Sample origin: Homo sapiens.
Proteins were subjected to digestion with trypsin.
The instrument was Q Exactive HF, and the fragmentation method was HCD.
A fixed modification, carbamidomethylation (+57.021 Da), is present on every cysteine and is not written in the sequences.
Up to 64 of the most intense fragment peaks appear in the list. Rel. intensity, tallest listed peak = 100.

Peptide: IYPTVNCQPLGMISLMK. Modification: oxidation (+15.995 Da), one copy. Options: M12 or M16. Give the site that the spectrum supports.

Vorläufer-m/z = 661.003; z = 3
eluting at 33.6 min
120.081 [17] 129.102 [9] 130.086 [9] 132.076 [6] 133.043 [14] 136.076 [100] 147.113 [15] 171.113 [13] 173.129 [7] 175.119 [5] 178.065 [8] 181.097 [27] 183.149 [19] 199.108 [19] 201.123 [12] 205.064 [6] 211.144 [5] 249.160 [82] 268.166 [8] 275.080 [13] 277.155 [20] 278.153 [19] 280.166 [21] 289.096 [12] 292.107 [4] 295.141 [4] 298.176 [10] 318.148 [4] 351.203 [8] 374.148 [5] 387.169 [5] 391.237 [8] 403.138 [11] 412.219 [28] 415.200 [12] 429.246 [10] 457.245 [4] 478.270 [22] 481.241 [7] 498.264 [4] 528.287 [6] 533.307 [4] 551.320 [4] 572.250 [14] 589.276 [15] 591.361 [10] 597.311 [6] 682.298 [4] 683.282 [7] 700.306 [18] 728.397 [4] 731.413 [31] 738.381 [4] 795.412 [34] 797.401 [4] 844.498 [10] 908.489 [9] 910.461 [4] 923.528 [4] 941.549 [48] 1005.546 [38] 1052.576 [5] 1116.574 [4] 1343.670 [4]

Compatible with y_2 at 278.153, y_3 at 391.237 and y_4 at 478.270: M12. Not compatible: M16. M12 bears the modification, and the peptide is IYPTVNCQPLGM(ox)ISLMK.

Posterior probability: 0.99
Fragment assignments: 147.113: y_1, 278.153: y_2, 391.237: y_3, 478.270: y_4, 738.381: y_6, 795.412: y_7, 908.489: y_8, 1005.546: y_9, 277.155: b_2, 129.102: y_1-H2O, 130.086: y_1-NH3, 731.413: y_7-CH4SO, 844.498: y_8-CH4SO, 941.549: y_9-CH4SO, 1116.574: y_10-NH3, 457.245: b_4-H2O, 249.160: a_2, 171.113: internal-LG, 173.129: internal-TV-CO, 181.097: internal-PT-H2O, 183.149: internal-PL-CO, 199.108: internal-PT, 201.123: internal-TV, 205.064: internal-GM(ox), 211.144: internal-PL, 268.166: internal-PLG, 275.080: internal-NC, 280.166: internal-PTV-H2O, 289.096: internal-CQ, 298.176: internal-PTV, 318.148: internal-LGM(ox), 374.148: internal-VNC, 403.138: internal-NCQ, 412.219: internal-PTVN, 415.200: internal-PLGM(ox), 528.287: internal-PLGM(ox)I, 572.250: internal-PTVNC, 700.306: internal-PTVNCQ, 133.043: immonium C(cam), 136.076: immonium Y